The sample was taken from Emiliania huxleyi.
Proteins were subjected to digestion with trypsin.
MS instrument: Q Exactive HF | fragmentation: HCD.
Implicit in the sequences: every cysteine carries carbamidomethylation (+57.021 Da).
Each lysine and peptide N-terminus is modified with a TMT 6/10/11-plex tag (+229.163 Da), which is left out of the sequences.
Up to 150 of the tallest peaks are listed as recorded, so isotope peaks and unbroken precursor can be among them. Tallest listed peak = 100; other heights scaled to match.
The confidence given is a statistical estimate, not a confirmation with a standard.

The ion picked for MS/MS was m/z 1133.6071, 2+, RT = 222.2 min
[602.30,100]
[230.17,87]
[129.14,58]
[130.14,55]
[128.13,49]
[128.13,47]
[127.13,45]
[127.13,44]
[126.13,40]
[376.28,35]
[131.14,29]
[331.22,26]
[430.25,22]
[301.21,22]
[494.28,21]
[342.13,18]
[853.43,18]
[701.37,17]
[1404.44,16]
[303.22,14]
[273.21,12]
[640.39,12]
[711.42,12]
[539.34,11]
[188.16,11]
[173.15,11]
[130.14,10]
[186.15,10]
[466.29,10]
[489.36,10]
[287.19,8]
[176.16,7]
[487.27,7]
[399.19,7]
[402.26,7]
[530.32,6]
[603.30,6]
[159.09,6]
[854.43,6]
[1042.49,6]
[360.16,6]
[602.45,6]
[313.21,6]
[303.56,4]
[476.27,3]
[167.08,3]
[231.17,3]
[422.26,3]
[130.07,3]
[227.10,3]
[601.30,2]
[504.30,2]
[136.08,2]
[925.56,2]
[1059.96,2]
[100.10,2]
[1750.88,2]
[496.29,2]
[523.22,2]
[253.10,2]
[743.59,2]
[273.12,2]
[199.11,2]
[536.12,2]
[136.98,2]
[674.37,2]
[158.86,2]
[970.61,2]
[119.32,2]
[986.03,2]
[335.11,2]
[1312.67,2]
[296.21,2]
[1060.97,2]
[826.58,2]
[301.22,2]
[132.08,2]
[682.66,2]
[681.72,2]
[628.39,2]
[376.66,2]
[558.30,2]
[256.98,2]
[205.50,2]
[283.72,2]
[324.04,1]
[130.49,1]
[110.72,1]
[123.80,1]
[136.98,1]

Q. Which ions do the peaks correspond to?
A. 376.28 y1, 539.34 y2, 640.39 y3, 711.42 y4, 925.56 y6, 301.21 b1, 430.25 b2, 487.27 b3, 602.30 b4, 701.37 b5, 1042.49 b8, 273.21 a1, 402.26 a2, 199.11 int. PE-28, 227.10 int. PE, 342.13 int. PED, 136.08 Imm-Y, 159.09 Imm-W, 230.17 tag ion, 126.13 reporter, 127.13 reporter, 127.13 reporter, 128.13 reporter, 128.13 reporter, 129.14 reporter, 130.14 reporter, 130.14 reporter, 131.14 reporter, 231.17 tag ion M+1, 603.30 b4 M+1

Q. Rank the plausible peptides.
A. AEGDVPEDLWTLATYK
Estimated probability: 99%

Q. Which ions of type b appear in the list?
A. b1, b2, b3, b4, b5 and b8.